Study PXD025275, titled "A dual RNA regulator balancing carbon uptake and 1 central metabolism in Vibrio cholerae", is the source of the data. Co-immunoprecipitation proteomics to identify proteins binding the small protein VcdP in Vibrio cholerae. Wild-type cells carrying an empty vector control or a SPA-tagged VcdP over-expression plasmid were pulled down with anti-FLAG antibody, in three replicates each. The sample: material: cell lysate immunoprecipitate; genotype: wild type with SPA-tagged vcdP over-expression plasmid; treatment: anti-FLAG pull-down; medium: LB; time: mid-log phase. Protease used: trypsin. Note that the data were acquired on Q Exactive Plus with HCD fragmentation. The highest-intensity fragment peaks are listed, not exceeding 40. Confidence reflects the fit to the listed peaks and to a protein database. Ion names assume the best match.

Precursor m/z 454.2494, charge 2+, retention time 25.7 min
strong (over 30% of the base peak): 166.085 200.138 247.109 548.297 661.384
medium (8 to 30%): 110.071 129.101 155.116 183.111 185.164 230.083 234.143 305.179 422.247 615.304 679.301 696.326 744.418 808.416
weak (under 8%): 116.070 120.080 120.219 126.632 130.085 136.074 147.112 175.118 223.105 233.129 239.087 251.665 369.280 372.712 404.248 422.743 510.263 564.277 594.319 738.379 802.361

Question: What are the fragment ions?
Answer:
ion	m/z
y1-H2O	129.10
y1-NH3	130.09
y1	147.11
b2-CH4SO	183.11
y2	234.14
b2	247.11
y3	305.18
y4	404.25
prec-CH4SO++	422.25
y6	548.30
y7	661.38
y8-CH4SO	744.42
y8	808.42

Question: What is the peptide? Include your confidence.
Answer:
- VM[Oxidation]LGSVASK [0.99]

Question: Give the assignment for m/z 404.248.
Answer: The ion at m/z 404.248 is y4, corresponding to the last 4 residues (VASK), charge 1+.

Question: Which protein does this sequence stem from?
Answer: Universal stress protein (VC_0428, Q9KUT7), residues 121 to 129.

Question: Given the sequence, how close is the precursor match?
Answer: The deviation from the calculated m/z of 454.2495 is -0.2 ppm.